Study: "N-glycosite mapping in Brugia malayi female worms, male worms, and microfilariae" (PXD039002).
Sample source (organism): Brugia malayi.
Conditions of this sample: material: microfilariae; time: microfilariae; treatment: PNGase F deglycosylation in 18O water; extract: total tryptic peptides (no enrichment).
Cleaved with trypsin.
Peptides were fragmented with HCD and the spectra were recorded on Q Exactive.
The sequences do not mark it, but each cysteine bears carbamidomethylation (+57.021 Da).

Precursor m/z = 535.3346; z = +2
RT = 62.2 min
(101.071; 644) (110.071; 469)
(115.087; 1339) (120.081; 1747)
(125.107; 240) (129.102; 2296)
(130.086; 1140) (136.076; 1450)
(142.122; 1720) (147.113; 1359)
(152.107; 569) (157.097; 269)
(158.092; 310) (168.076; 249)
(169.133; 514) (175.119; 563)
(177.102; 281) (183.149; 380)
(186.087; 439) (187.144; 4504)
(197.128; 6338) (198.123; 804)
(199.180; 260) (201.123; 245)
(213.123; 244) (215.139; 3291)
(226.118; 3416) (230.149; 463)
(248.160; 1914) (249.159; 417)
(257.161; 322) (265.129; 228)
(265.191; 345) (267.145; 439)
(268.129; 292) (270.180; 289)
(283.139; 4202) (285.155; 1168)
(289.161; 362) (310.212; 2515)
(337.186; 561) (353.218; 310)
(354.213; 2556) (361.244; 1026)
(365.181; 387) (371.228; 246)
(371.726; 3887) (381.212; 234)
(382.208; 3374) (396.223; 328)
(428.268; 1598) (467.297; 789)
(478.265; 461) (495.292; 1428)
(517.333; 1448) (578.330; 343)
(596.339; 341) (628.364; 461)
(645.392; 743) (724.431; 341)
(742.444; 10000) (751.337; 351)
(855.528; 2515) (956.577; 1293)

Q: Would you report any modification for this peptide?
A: Nope.

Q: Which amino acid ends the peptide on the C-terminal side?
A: That is lysine (K).

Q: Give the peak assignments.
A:
  147.113 y1
  248.160 y2
  361.244 y3
  517.333 y5
  645.392 y6
  742.444 y7
  371.726 y7++
  855.528 y8
  428.268 y8++
  956.577 y9
  215.139 b2
  129.102 y1-H2O
  130.086 y1-NH3
  230.149 y2-H2O
  628.364 y6-NH3
  724.431 y7-H2O
  197.128 b2-H2O
  310.212 b3-H2O
  187.144 a2
  157.097 int. GV
  158.092 int. QG-CO
  186.087 int. QG
  198.123 int. PQ-CO
  226.118 int. PQ
  270.180 int. GVI
  283.139 int. PQG
  285.155 int. QGV
  371.228 int. GVIT
  382.208 int. PQGV
  396.223 int. LPQG
  495.292 int. PQGVI
  596.339 int. PQGVIT
  101.071 imm. Q

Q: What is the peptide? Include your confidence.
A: ITLPQGVITK - 0.99

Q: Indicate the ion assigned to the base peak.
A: mz=742.444; ion=y7; description=the last 7 residues (PQGVITK), charge 1+

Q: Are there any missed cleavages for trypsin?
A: There are none.

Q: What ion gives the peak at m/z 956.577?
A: m/z: 956.577 | Ion: y9 | Description: the last 9 residues (TLPQGVITK), charge 1+

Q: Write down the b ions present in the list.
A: b2.